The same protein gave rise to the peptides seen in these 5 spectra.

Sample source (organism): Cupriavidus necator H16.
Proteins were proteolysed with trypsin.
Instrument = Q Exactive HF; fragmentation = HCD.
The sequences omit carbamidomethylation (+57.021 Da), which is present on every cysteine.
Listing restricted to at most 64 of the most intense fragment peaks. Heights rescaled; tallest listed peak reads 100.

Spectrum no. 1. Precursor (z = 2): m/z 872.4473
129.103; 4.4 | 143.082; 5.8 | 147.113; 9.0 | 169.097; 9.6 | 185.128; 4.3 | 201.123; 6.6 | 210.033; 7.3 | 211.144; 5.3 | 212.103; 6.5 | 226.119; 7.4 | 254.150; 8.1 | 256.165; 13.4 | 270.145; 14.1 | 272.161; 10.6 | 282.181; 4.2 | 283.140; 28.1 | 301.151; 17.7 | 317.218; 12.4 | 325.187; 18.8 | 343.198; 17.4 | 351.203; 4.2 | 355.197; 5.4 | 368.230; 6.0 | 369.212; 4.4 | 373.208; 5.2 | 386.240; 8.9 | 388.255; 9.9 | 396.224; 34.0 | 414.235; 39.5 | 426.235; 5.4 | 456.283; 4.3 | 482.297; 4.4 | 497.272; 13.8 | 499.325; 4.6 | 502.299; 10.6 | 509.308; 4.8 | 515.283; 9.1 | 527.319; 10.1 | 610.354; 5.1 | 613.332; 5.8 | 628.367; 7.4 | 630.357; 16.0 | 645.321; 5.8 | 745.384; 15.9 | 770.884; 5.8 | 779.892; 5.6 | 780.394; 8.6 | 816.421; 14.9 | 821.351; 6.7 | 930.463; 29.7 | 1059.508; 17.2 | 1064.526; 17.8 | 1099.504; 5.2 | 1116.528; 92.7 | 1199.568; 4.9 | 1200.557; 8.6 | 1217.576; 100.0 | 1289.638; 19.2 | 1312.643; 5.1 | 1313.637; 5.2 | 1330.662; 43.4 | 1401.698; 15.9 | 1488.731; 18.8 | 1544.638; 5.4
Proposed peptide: AAISALTGENADQNAGIK, probability 99%
Labelled peaks:
1217.576,y(12)
1116.528,y(11)
1330.662,y(13)
414.235,b(5)
396.224,b(5)-H2O
930.463,y(9)
1488.731,y(15)
325.187,b(4)-H2O
343.198,b(4)
1059.508,y(10)
630.357,y(6)
745.384,y(7)
1401.698,y(14)
816.421,y(8)
256.165,b(3)
317.218,y(3)
502.299,y(5)
272.161,int. AIS
527.319,b(6)
388.255,y(4)
147.113,y(1)
386.240,a(5)
1200.557,y(12)-NH3
254.150,int. AIS-H2O
628.367,b(7)
201.123,int. IS
613.332,y(6)-NH3
143.082,b(2)
1313.637,y(13)-NH3
1099.504,y(11)-NH3
373.208,int. SALT
610.354,b(7)-H2O
1312.643,y(13)-H2O
1199.568,y(12)-H2O
509.308,b(6)-H2O
499.325,a(6)
129.103,y(1)-H2O
185.128,int. AI

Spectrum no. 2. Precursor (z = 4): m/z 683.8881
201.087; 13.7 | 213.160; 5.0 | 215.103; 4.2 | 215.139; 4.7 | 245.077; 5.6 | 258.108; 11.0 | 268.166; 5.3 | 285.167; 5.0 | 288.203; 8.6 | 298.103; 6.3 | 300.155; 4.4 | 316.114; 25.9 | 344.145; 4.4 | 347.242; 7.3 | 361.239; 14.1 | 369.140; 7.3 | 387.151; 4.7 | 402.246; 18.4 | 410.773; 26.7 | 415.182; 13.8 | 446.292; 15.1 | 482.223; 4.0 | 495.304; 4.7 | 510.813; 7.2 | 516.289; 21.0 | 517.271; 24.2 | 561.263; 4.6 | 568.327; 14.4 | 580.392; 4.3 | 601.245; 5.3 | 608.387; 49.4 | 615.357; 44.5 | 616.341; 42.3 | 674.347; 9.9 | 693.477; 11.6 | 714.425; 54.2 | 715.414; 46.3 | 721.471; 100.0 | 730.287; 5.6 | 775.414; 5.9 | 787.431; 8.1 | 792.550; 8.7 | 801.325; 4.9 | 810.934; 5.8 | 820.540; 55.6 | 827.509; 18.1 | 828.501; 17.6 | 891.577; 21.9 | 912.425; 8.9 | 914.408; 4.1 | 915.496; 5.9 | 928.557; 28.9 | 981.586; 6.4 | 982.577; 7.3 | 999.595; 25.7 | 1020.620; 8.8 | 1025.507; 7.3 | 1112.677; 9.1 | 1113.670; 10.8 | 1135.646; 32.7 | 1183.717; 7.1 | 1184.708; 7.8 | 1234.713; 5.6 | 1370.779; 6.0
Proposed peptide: AGRPLLIVAEDVEGEALATLVVNNIR, probability 99%
Labelled peaks:
721.471,b(7)
820.540,b(8)
714.425,y(6)
608.387,b(6)
615.357,y(5)
1135.646,b(11)
928.557,y(8)
410.773,b(8)++
316.114,int. AED
999.595,y(9)
891.577,b(9)
516.289,y(4)
402.246,y(3)
827.509,y(7)
446.292,b(9)++
568.327,b(11)++
361.239,b(7)++
415.182,int. VAED
201.087,int. AE
693.477,a(7)
258.108,int. GEA
1113.670,y(10) M+1
1112.677,y(10)
1020.620,b(10)
792.550,a(8)
288.203,y(2)
510.813,b(10)++
1183.717,y(11)
981.586,y(9)-H2O
298.103,int. AED-H2O
775.414,b(15)++
810.934,b(16)++
245.077,int. ED
1234.713,b(12)
285.167,b(3)
213.160,int. IV
387.151,int. EGEA
495.304,b(5)
215.139,int. TL
300.155,int. VAE
344.145,int. EDV
580.392,a(6)
215.103,int. DV

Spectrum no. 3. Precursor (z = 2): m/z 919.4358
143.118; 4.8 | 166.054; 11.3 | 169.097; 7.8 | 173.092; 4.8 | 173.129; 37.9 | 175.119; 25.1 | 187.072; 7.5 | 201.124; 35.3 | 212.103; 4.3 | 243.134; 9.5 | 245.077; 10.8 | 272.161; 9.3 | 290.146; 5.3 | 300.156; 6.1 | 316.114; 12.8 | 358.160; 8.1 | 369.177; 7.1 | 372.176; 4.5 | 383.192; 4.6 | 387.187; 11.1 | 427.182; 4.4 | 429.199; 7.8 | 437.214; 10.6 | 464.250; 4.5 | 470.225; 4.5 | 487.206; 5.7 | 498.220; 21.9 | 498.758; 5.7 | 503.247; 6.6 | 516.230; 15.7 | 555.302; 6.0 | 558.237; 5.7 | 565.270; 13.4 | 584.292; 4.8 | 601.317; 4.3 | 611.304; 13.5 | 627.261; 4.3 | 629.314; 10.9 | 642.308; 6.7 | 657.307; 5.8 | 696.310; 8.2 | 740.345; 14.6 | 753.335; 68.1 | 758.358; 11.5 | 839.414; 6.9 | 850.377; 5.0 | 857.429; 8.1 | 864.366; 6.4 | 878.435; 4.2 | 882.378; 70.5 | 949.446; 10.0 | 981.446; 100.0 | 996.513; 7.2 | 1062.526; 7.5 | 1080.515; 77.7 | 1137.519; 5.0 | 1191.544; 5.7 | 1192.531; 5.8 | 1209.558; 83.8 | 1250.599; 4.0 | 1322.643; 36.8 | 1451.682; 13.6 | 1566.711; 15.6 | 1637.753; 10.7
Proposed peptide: SLADELEVVEGMQFDR, probability 99%
Labelled peaks:
981.446,y(8)
1209.558,y(10)
1080.515,y(9)
882.378,y(7)
753.335,y(6)
173.129,a(2)
1322.643,y(11)
201.124,b(2)
175.119,y(1)
498.220,b(5)-H2O
516.230,b(5)
1566.711,y(13)
740.345,b(7)-H2O
1451.682,y(12)
611.304,b(6)-H2O
565.270,y(4)
316.114,int. ADE
758.358,b(7)
387.187,b(4)
629.314,b(6)
245.077,int. DE
1637.753,y(14)
437.214,y(3)
243.134,int. EL
272.161,b(3)
696.310,y(5)
857.429,b(8)
358.160,int. DEL
429.199,int. LADE
187.072,int. AD
369.177,b(4)-H2O
839.414,b(8)-H2O
864.366,y(7)-H2O
300.156,int. LAD
1192.531,y(10)-NH3
487.206,int. DELE
1191.544,y(10)-H2O
290.146,y(2)
372.176,int. ELE
601.317,a(6)

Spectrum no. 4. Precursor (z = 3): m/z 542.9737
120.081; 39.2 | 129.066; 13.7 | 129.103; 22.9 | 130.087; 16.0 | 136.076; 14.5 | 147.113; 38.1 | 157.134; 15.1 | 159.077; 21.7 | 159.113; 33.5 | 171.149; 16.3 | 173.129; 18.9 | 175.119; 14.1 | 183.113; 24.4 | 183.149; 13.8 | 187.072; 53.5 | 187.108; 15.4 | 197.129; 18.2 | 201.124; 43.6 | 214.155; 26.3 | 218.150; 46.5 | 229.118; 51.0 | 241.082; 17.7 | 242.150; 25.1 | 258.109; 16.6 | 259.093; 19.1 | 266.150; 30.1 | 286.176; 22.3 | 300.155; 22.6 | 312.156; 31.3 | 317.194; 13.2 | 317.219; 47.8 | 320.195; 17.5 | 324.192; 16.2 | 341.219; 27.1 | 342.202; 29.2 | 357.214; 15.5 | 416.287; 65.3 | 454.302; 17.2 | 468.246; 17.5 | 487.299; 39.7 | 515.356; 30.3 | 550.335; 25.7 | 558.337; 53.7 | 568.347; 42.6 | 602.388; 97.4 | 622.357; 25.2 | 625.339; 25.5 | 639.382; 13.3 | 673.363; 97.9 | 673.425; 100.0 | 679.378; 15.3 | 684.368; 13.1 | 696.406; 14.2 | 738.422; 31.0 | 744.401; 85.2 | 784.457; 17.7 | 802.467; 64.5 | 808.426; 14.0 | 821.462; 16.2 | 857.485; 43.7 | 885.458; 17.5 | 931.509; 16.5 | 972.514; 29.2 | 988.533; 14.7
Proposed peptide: QIVLNAGEEASVVVAK, probability 99%
Labelled peaks:
673.425,y(7)
602.388,y(6)
416.287,y(4)
802.467,y(8)
187.072,int. GE
317.219,y(3)
218.150,y(2)
201.124,y(2)-NH3
568.347,b(5)
147.113,y(1)
159.113,y(3)++
515.356,y(5)
341.219,b(3)
214.155,a(2)
550.335,b(5)-H2O
622.357,b(6)-NH3
242.150,b(2)
129.103,y(1)-H2O
286.176,int. SVV
159.077,int. AS
259.093,int. EE
241.082,int. EE-H2O
784.457,y(8)-H2O
454.302,b(4)
258.109,int. AGE
931.509,y(9)
324.192,b(3)-NH3
130.087,y(1)-NH3
357.214,int. ASVV
187.108,int. SV
679.378,b(7)-NH3
988.533,y(10)
696.406,b(7)
808.426,b(8)-NH3
129.066,int. AG
639.382,b(6)

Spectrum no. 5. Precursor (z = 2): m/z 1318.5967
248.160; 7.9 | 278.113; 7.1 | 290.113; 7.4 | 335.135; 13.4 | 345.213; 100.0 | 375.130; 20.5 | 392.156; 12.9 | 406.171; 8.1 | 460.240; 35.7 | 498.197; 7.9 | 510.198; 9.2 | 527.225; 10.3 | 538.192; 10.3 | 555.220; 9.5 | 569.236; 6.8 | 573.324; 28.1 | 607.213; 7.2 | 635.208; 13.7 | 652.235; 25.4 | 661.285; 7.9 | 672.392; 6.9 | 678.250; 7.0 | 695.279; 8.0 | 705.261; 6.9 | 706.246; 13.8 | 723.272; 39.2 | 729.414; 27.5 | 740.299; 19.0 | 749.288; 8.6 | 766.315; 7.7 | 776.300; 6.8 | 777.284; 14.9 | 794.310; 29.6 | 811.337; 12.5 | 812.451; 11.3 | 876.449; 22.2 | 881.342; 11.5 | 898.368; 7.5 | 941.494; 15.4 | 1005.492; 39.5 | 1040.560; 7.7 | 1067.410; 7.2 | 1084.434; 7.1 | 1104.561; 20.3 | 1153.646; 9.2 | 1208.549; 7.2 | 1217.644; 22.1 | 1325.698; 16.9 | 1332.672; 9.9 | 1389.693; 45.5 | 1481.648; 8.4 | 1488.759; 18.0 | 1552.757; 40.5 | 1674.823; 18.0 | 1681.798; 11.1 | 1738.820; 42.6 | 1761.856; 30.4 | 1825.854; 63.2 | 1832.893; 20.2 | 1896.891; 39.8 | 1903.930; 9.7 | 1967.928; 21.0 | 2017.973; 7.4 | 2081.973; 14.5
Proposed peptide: GNYGYNAASGEYGDLVEM[+15.9949]GVLDPTK, probability 98%
Labelled peaks:
345.213,y(3)
1825.854,y(17)
1389.693,y(13)
1738.820,y(16)
1552.757,y(14)
1896.891,y(18)
1005.492,y(9)
723.272,b(7)-NH3
460.240,y(4)
1761.856,y(17)-CH4SO
794.310,b(8)-NH3
573.324,y(5)
729.414,y(7)
652.235,b(6)-NH3
876.449,y(8)
1217.644,y(11)
1967.928,y(19)
375.130,b(4)-NH3
1104.561,y(10)
1832.893,y(18)-CH4SO
740.299,b(7)
1674.823,y(16)-CH4SO
1488.759,y(14)-CH4SO
1325.698,y(13)-CH4SO
941.494,y(9)-CH4SO
2081.973,y(20)
335.135,b(3)
392.156,b(4)
811.337,b(8)
881.342,b(9)-NH3
812.451,y(8)-CH4SO
1681.798,y(15)
527.225,a(5)
538.192,b(5)-NH3
1332.672,y(12)
1903.930,y(19)-CH4SO
555.220,b(5)
1153.646,y(11)-CH4SO
406.171,int. GYNA
248.160,y(2)
498.197,int. NYGY
1040.560,y(10)-CH4SO
898.368,b(9)
2017.973,y(20)-CH4SO
1067.410,b(11)-NH3
1084.434,b(11)
278.113,int. NY
672.392,y(6)

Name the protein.
Chaperonin GroEL (groEL, Q0KDR7).

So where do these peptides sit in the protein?
SLADELEVVEGMQFDR (182-197), AGRPLLIVAEDVEGEALATLVVNNIR (243-268), AAISALTGENADQNAGIK (424-441), QIVLNAGEEASVVVAK (453-468), GNYGYNAASGEYGDLVEMGVLDPTK (474-498).

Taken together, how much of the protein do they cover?
Coverage by residue: 101 of 547 (18%).